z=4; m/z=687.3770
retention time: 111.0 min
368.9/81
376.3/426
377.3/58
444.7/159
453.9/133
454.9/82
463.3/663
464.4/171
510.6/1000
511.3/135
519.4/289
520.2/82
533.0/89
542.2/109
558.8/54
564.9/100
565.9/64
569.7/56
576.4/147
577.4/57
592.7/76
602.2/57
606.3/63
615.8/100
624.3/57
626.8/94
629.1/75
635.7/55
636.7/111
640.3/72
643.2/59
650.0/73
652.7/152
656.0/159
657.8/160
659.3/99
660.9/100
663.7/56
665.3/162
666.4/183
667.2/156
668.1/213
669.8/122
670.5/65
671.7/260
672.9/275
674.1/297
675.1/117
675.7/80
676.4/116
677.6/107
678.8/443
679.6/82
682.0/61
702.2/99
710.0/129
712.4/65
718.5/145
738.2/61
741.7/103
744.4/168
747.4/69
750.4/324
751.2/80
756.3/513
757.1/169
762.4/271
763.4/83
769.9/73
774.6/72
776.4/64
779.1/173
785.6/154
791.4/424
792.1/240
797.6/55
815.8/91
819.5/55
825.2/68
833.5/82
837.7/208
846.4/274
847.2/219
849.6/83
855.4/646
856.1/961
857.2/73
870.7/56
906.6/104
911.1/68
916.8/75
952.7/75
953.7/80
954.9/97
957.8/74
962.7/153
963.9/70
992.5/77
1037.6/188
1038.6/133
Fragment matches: y1 (376.3) | y2 (463.3) | y3 (576.4) | y13²⁺ (750.4) | y15²⁺ (855.4) | y17²⁺ (962.7) | b9 (1037.6) | b12²⁺ (668.1) | b8-H2O (906.6) | b13²⁺ or b6-H2O (718.5) | y1 iso1 (377.3) | y2 iso1 (464.4) | y3 iso1 (577.4) | b9 iso1 (1038.6)
Suggested sequence: (tmt)-GPTGPPSTLPLSTQTSSGSSTLSK(tmt)
How sure: 0.90
PTMs: a TMT 6/10/11-plex tag on the N-terminus and a TMT 6/10/11-plex tag on K24; Theoretical neutral mass: 2745.4802 Da; Error: -0.5 ppm; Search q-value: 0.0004; Organism: Homo sapiens; Neutral mass: 2745.479 Da; Stretches of unproven order: G1-S7, T8-L9, P10-L11, T13-T21

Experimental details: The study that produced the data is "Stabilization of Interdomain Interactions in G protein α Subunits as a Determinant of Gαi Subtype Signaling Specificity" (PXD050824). The biological material was derived from Homo sapiens. Digested with trypsin. Fragmentation by CID; spectra measured on Orbitrap Fusion. Fragment tolerance: 0.5 m/z.